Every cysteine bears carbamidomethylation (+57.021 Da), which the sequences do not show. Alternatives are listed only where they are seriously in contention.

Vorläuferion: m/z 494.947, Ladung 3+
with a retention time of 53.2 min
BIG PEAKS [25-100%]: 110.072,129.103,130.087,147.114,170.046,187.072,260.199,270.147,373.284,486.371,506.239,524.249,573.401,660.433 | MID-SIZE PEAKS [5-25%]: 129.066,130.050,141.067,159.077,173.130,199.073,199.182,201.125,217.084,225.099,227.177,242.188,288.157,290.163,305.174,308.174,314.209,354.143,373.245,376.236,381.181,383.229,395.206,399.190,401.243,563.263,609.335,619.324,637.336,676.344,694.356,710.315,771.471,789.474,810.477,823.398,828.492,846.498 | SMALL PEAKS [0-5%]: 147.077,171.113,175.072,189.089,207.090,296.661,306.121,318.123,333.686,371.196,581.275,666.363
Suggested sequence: GLHSELGESSLILK
Confidence: confident, 99%
Monoisotopic mass: 1481.8090 Da | Matched intensity: 84% | Protein match: Activin receptor type-1-like (ACVRL1, P37023) | Stretches of unproven order: G1-L2
Peaks accounted for: [(110.072, "imm(H)"), (129.103, "y1-18"), (130.087, "y1-17"), (147.077, "internal-SS-28"), (147.114, "y1"), (159.077, "internal-GE-28"), (171.113, "b2"), (173.130, "internal-SL-28"), (175.072, "internal-SS"), (187.072, "internal-GE"), (189.089, "internal-SE-28"), (199.073, "internal-SE-18"), (199.182, "internal-LI-28"), (201.125, "internal-SL"), (207.090, "internal-HS-18"), (217.084, "internal-SE"), (225.099, "internal-HS"), (227.177, "internal-LI"), (242.188, "y2-18"), (260.199, "y2"), (270.147, "internal-SSL-18"), (288.157, "internal-SSL"), (290.163, "b3-18"), (308.174, "b3"), (314.209, "internal-SLI"), (354.143, "internal-HSE"), (373.284, "y3"), (395.206, "b4"), (401.243, "internal-SSLI"), (486.371, "y4"), (506.239, "b5-18"), (524.249, "b5"), (573.401, "y5"), (619.324, "b6-18"), (637.336, "b6"), (660.433, "y6"), (666.363, "a7"), (676.344, "b7-18"), (694.356, "b7"), (771.471, "y7-18"), (789.474, "y7"), (823.398, "b8"), (828.492, "y8-18"), (846.498, "y8")]

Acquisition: The sample material stems from Homo sapiens. Protease for the digest: trypsin. Precursor fragmentation: HCD.